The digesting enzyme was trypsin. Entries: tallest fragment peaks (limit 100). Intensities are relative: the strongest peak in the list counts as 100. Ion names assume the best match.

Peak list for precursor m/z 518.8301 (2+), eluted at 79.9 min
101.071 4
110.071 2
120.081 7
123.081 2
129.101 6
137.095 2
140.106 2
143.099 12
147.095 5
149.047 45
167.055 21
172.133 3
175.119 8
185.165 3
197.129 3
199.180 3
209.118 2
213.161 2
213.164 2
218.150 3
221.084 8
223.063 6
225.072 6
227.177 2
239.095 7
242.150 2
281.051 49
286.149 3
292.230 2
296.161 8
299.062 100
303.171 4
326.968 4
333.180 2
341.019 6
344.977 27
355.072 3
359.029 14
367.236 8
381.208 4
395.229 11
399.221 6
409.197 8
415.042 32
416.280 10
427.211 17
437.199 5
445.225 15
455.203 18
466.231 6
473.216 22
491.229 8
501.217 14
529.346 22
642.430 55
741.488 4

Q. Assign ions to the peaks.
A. y(1) at 175.119 | y(4) at 529.346 | y(5) at 642.430 | b(3) at 296.161 | b(4) at 395.229 | y(2)-NH3 at 286.149 | a(2) at 197.129 | a(4) at 367.236 | Imm-Q at 101.071

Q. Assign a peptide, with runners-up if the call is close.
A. (pyro)-QIAVLLLQR
Match confidence: 98%

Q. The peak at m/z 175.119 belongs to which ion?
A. Assignment for m/z 175.119: y(1), i.e. the last residue (R), charge 1+.

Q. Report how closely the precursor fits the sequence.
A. We calculate m/z 518.8293, so the error is +1.5 ppm.